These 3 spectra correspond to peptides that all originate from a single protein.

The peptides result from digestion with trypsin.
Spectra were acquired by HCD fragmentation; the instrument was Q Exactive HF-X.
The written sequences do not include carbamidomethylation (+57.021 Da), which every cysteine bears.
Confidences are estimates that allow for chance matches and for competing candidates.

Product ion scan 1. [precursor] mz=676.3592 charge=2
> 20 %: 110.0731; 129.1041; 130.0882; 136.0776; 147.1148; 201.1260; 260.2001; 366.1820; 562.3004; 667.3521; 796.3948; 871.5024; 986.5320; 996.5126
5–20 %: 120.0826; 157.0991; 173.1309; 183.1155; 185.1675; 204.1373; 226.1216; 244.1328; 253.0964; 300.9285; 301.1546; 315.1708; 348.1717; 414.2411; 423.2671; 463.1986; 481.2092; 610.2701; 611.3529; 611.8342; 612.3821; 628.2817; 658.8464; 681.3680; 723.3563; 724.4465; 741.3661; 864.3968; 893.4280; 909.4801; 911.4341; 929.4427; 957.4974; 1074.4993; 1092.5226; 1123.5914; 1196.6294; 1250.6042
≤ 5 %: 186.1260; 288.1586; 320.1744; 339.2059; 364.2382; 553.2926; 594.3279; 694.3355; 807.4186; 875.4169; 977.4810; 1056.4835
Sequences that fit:
1. EVHDFISTYIK, confident, 99%
Annotation: 110.07 -> imm(H); 120.08 -> imm(F); 129.10 -> y1-H2O; 130.09 -> y1-NH3; 136.08 -> imm(Y); 147.11 -> y1; 201.13 -> a2; 253.10 -> int HD; 260.20 -> y2; 348.17 -> b3-H2O; 366.18 -> b3; 423.27 -> y3; 463.20 -> b4-H2O; 481.21 -> b4; 553.29 -> y9-H2O^2; 562.30 -> y9^2; 610.27 -> b5-H2O; 611.35 -> y5; 611.83 -> y10^2; 628.28 -> b5; 667.35 -> prec-H2O^2; 723.36 -> b6-H2O; 741.37 -> b6; 871.50 -> y7; 911.43 -> b8-H2O; 929.44 -> b8; 986.53 -> y8; 1074.50 -> b9-H2O; 1092.52 -> b9; 1123.59 -> y9

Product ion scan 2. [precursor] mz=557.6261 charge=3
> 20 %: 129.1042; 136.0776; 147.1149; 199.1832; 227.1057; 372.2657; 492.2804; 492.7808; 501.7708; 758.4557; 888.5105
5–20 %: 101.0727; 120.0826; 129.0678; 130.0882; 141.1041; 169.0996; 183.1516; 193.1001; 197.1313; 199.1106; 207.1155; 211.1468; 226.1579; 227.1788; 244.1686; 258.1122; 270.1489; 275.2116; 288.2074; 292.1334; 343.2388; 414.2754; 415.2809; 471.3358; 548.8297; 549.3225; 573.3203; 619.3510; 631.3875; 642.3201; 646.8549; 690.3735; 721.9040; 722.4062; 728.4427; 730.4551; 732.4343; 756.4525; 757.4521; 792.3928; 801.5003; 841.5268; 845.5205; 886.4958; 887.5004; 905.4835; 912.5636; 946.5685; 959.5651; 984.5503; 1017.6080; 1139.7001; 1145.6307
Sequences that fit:
1. AGYSFGEASAVDQLKK, confident, 99%
Annotation: 101.07 -> a2; 120.08 -> imm(F); 129.07 -> b2; 129.10 -> y1-H2O; 130.09 -> y1-NH3; 136.08 -> imm(Y); 147.11 -> y1; 258.11 -> int GEA; 275.21 -> y2; 292.13 -> b3; 573.32 -> y11^2; 631.39 -> y5; 646.85 -> y12^2; 690.37 -> y13^2; 730.46 -> y6; 801.50 -> y7; 959.57 -> y9; 1145.63 -> y11

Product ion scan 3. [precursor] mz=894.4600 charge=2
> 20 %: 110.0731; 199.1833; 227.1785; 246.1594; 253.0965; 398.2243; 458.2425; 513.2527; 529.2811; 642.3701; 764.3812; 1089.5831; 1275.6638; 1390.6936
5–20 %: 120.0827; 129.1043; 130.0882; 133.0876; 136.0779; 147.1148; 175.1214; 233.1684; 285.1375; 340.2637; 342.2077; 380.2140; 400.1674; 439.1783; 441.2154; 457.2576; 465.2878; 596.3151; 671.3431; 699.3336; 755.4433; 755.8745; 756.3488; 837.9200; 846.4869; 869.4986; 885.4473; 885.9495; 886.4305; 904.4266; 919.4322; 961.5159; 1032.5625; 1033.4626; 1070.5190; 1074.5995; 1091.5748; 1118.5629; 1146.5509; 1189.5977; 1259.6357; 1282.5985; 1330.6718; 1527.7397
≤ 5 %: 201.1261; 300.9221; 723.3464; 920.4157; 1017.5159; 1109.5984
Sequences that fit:
1. LFHDWGYNILAPDAR, confident, 99%
Annotation: 110.07 -> imm(H); 120.08 -> imm(F); 136.08 -> imm(Y); 175.12 -> y1; 199.18 -> int IL-CO; 227.18 -> int IL; 233.17 -> a2; 246.16 -> y2; 253.10 -> int HD; 285.14 -> int FH; 380.21 -> b3-H2O; 398.22 -> b3; 400.17 -> int FHD; 439.18 -> int HDW; 441.22 -> y4-NH3; 458.24 -> y4; 513.25 -> b4; 529.28 -> y5; 642.37 -> y6; 671.34 -> a5; 699.33 -> b5; 755.87 -> y13-NH3^2; 764.38 -> y13^2; 837.92 -> y14^2; 869.50 -> y8; 885.45 -> prec-H2O^2; 885.95 -> prec-NH3^2; 1032.56 -> y9; 1033.46 -> b8; 1089.58 -> y10; 1118.56 -> a9; 1146.55 -> b9; 1259.64 -> b10; 1275.66 -> y11; 1330.67 -> b11; 1390.69 -> y12

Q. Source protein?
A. Alpha/beta hydrolase (CKN69_12070, A0A5F0MCP8, Carnobacterium divergens).

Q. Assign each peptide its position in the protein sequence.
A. LFHDWGYNILAPDAR (109-123), AGYSFGEASAVDQLKK (227-242), EVHDFISTYIK (298-308).

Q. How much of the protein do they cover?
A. Sequence coverage: 42/308 residues, 14%.